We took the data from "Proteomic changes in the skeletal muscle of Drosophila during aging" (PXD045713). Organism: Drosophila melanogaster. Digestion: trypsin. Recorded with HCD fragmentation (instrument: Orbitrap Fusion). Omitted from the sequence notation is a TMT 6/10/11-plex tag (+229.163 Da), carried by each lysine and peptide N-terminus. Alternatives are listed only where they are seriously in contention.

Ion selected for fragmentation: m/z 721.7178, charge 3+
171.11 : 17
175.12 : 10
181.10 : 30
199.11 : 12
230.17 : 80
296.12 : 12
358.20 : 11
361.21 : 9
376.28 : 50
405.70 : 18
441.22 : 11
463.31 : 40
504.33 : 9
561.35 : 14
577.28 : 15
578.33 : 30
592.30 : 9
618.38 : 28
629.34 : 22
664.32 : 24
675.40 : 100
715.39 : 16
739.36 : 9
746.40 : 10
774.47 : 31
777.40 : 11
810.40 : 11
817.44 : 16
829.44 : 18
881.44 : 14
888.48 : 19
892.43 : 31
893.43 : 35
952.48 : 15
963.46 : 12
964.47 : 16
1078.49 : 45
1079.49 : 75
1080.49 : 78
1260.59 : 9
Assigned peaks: whole tag (230.17), b1 (361.21), y1 (376.28), y2 (504.33), y3 (561.35), b3 (577.28), y4 (618.38), b4 (664.32), y5 (675.40), y6 (774.47), b5 (777.40), b6 (892.43), b6 M+1 (893.43), b7 (963.46), b8 (1078.49)
Best hit: MSESLDADPTLVGGGQK
Probability correct: 0.99
Next best: nothing close
Modifications: only the fixed ones | Explained intensity: 48% | Protein match: Ras-related protein Rab-3 (Rab3, P25228) | Protein positions: 186-202